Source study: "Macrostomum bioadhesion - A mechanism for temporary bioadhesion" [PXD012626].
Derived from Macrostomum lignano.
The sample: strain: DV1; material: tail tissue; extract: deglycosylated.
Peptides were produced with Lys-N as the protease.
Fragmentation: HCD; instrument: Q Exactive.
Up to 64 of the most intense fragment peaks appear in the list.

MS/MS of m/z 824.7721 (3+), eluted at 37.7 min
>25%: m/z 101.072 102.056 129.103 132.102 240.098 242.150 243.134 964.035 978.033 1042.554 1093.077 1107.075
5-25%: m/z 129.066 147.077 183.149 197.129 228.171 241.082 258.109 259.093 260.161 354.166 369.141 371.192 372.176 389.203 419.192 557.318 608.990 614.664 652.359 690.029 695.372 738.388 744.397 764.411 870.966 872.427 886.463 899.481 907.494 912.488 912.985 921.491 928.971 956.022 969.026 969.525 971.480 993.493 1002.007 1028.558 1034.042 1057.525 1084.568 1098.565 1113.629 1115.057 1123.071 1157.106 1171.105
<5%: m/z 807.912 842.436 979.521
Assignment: KVLETRSIADEERVNTLEEQL - confident, 99%
Mods: none; Monoisotopic mass: 2471.2867 Da; Mass error: +3.1 ppm; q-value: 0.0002; Measured neutral mass: 2471.294 Da
Peak labels: 132.102: y1; 260.161: y2; 389.203: y3; 1002.007: y17++; 1123.071: y19++; 228.171: b2; 1113.629: b10; 557.318: b10++; 764.411: b13++; 870.966: b15++; 921.491: b16++; 978.033: b17++; 1042.554: b18++; 1107.075: b19++; 1171.105: b20++; 242.150: y2-H2O; 243.134: y2-NH3; 371.192: y3-H2O; 372.176: y3-NH3; 1084.568: y9-NH3; 993.493: y17-NH3++; 1057.525: y18-H2O++; 912.488: b16-H2O++; 912.985: b16-NH3++; 969.026: b17-H2O++; 969.525: b17-NH3++; 1034.042: b18-NH3++; 1098.565: b19-NH3++; 240.098: internal EQ-H2O; 241.082: internal EE-H2O; 258.109: internal EQ; 259.093: internal EE; 101.072: imm. Q; 102.056: imm. E